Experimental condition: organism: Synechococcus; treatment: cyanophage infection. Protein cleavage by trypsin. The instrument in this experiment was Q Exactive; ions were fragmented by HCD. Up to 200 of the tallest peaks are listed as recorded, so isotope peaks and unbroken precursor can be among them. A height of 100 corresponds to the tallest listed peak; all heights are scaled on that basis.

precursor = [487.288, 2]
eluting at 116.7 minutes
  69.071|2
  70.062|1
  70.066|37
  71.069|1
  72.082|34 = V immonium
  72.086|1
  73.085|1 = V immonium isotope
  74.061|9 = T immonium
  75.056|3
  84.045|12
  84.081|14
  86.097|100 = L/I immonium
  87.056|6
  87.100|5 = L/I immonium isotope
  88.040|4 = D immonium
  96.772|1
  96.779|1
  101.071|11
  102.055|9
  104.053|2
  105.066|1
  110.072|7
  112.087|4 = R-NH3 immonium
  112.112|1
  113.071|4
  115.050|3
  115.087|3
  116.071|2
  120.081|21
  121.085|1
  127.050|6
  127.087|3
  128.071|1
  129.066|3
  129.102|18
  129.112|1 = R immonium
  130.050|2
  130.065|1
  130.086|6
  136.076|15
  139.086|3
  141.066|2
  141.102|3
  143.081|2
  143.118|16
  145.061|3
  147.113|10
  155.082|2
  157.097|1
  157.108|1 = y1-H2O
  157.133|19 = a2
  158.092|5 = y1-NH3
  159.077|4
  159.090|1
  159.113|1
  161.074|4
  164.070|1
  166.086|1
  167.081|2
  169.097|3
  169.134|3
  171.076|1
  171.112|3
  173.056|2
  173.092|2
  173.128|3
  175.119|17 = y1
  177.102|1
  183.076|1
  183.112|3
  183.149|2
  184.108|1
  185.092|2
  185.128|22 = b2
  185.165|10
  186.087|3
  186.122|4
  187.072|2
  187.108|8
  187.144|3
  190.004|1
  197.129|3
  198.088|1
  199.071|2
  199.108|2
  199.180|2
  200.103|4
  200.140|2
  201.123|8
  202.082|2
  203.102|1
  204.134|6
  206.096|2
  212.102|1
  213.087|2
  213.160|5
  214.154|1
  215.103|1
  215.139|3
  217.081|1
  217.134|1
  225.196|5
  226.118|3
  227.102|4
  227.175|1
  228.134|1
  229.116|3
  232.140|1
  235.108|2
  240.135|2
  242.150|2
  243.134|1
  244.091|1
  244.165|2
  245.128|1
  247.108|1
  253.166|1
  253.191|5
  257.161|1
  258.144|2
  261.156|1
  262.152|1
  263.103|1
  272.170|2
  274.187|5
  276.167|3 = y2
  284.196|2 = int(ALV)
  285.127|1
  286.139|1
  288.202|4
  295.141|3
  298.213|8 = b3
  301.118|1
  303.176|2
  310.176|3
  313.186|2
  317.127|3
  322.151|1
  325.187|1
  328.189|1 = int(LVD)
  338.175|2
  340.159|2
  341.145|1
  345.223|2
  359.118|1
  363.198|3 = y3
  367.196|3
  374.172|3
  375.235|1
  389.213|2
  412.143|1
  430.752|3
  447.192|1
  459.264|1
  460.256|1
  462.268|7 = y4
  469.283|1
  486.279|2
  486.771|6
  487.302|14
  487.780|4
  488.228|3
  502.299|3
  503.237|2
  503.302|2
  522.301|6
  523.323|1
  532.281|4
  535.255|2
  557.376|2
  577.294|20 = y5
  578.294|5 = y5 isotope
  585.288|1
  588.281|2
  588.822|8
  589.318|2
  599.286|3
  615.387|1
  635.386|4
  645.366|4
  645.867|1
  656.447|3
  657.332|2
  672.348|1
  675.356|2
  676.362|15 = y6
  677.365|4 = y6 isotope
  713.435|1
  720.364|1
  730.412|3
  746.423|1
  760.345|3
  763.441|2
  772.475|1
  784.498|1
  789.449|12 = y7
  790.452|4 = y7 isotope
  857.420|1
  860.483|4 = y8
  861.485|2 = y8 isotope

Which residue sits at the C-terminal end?
Arginine, i.e. R.

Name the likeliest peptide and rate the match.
{"LALVDVSTR": "very high"}

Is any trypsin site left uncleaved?
No site was missed.